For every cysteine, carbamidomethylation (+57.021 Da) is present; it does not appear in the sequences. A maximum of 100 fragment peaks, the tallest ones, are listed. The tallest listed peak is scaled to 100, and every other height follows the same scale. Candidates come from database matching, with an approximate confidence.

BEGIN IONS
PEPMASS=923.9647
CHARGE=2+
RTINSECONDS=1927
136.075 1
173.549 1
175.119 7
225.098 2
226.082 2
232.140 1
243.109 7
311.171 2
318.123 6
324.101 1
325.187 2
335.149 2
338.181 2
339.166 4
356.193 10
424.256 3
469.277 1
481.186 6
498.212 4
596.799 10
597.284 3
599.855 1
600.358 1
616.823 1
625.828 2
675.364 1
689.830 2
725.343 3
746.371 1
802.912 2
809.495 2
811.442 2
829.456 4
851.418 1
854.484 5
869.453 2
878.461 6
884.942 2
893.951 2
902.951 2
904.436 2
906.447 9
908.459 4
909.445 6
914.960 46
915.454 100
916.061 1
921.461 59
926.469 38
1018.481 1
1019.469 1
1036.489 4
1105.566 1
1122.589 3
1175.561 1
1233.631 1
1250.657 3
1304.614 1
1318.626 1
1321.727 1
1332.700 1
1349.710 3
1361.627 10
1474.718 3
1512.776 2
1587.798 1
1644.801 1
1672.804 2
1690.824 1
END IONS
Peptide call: QNLIGERDPVQVYCR
Estimated confidence: secure, 99%
Theoretical neutral mass: 1845.9156 Da
Error: -0.4 ppm
Matched intensity: 90%
Bond coverage: 11 of 14
Identified fragments: 136.075 imm. Y; 175.119 y(1); 225.098 b(2)-H2O; 226.082 b(2)-NH3; 243.109 b(2); 318.123 y(2)-NH3; 324.101 internal YC; 325.187 internal PVQ; 335.149 y(2); 338.181 b(3)-H2O; 339.166 b(3)-NH3; 356.193 b(3); 424.256 internal PVQV; 469.277 b(4); 481.186 y(3)-NH3; 498.212 y(3); 596.799 y(9)^2; 597.284 y(4); 616.823 b(11)-H2O^2; 625.828 b(11)^2; 675.364 b(12)^2; 689.830 y(11)^2; 725.343 y(5); 746.371 y(12)^2; 802.912 y(13)^2; 811.442 b(7); 851.418 y(14)-NH3^2; 904.436 y(7)-NH3; 908.459 b(8)-H2O; 909.445 b(8)-NH3; 914.960 parent-H2O^2; 915.454 parent-NH3^2; 921.461 y(7); 926.469 b(8); 1018.481 y(8)-H2O; 1019.469 y(8)-NH3; 1036.489 y(8); 1105.566 b(10)-NH3; 1122.589 b(10); 1175.561 y(9)-NH3; 1233.631 b(11)-NH3; 1250.657 b(11); 1304.614 y(10)-NH3; 1321.727 a(12); 1332.700 b(12)-NH3; 1349.710 b(12); 1361.627 y(11)-NH3; 1474.718 y(12)-NH3; 1512.776 b(13); 1587.798 y(13)-NH3; 1672.804 b(14)

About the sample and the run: The peptides come from proteins digested with trypsin. Mass spectrometer used: Orbitrap Fusion.